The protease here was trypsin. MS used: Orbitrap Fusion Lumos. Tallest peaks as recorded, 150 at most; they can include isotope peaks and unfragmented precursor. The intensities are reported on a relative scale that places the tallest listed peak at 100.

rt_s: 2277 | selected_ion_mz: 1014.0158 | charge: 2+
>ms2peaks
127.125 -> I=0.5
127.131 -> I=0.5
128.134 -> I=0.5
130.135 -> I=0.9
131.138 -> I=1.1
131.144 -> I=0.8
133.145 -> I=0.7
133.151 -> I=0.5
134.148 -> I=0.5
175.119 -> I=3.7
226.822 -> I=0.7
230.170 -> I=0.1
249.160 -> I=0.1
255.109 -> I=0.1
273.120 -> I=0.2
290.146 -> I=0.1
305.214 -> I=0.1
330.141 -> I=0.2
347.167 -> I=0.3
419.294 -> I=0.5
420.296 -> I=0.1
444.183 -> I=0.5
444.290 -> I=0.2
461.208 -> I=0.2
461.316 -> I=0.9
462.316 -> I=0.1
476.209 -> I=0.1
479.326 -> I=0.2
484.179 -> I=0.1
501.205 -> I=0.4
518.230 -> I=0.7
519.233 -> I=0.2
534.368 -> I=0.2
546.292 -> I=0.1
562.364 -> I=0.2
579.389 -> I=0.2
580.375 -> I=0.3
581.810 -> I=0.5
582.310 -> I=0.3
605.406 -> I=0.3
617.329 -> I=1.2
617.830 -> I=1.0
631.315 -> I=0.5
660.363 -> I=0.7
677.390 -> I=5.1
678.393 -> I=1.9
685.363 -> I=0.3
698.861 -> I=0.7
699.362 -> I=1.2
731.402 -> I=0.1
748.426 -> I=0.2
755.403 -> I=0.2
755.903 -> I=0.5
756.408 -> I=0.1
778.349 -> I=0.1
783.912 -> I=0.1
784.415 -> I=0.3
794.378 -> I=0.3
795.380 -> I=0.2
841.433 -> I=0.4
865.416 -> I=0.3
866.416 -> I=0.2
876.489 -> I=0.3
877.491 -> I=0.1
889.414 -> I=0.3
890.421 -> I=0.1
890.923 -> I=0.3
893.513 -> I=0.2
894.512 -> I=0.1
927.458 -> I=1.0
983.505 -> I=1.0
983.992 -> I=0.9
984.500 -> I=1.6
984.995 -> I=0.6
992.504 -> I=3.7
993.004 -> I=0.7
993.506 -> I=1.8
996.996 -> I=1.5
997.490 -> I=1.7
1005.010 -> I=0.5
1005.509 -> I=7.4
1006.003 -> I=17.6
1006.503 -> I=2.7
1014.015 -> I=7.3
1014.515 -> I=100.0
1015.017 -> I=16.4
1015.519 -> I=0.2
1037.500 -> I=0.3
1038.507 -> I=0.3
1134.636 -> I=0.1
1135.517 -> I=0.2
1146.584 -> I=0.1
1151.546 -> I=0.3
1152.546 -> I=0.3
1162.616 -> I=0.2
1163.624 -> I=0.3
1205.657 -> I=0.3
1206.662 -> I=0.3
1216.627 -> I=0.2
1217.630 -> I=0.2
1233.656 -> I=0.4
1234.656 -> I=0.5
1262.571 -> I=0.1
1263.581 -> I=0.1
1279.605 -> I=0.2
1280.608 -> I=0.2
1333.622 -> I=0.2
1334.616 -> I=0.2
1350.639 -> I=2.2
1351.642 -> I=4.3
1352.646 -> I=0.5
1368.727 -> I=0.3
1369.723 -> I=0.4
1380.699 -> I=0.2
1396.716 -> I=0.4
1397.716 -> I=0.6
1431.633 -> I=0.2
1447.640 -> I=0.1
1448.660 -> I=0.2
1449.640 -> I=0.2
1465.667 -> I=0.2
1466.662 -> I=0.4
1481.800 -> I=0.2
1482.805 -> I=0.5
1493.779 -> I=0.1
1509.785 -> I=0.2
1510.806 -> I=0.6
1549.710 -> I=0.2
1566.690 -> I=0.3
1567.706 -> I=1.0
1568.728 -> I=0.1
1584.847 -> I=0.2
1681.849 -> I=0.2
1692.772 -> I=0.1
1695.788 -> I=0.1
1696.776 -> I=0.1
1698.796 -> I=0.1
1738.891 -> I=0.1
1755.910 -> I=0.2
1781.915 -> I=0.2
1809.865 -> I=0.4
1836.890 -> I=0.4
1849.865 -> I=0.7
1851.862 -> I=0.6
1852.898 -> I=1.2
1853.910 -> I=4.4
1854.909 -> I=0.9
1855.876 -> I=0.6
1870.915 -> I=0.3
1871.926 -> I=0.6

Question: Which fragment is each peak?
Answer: y1 (175.119); y2 (290.146); y3 (347.167); y4 (461.208); y5 (518.230); y6 (631.315); y7 (794.378); y8 (865.416); y10 (1037.500); y11 (1151.546); y12 (1279.605); y13 (1350.639); y14 (1465.667); b1 (461.316); b2 (562.364); b3 (677.390); b4 (748.426); b5 (876.489); b8 (1162.616); b8++ (581.810); b9 (1233.656); b9++ (617.329); b10 (1396.716); b10++ (698.861); b11 (1509.785); b11++ (755.403); b12++ (783.912); b15 (1852.898); y2-NH3 (273.120); y3-NH3 (330.141); y4-NH3 (444.183); y5-NH3 (501.205); y12-NH3 (1262.571); y13-NH3 (1333.622); b3-NH3 (660.363); b4-NH3 (731.402); b9-NH3 (1216.627); a2 (534.368); a9 (1205.657); a10 (1368.727); a11 (1481.800); p-H2O++ (1005.010); p-NH3++ (1005.509); p++ (1014.015); intact tag (305.214); tag reporter (127.125); tag reporter (127.131); tag reporter (128.134); tag reporter (130.135); tag reporter (131.138); tag reporter (131.144); tag reporter (133.145); tag reporter (133.151); tag reporter (134.148); b1 isotope (462.316); y5 isotope (519.233); b8++ isotope (582.310); b9++ isotope (617.830); b3 isotope (678.393); b10++ isotope (699.362); y7 isotope (795.380); y8 isotope (866.416); b5 isotope (877.491); p-NH3++ isotope (1006.003); p-NH3++ 2nd isotope (1006.503); y10 isotope (1038.507); y11 isotope (1152.546); b8 isotope (1163.624); a9 isotope (1206.662); b9-NH3 isotope (1217.630); b9 isotope (1234.656); y12-NH3 isotope (1263.581); y12 isotope (1280.608); y13-NH3 isotope (1334.616); a10 isotope (1369.723); b10 isotope (1397.716)

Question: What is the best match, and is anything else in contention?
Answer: (+304.21)-RTDAQNTAAYIGNGDR
Probability: 0.99

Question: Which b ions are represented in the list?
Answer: b1, b2, b3, b4, b5, b8, b9, b10, b11, b12 and b15.

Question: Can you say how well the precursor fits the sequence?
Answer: From the calculated m/z, 1014.0149, an error of +0.9 ppm follows.

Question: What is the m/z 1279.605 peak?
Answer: It is y12 at m/z 1279.605: the last 12 residues (QNTAAYIGNGDR), charge 1+.

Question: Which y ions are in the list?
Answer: y1, y2, y3, y4, y5, y6, y7, y8, y10, y11, y12, y13 and y14.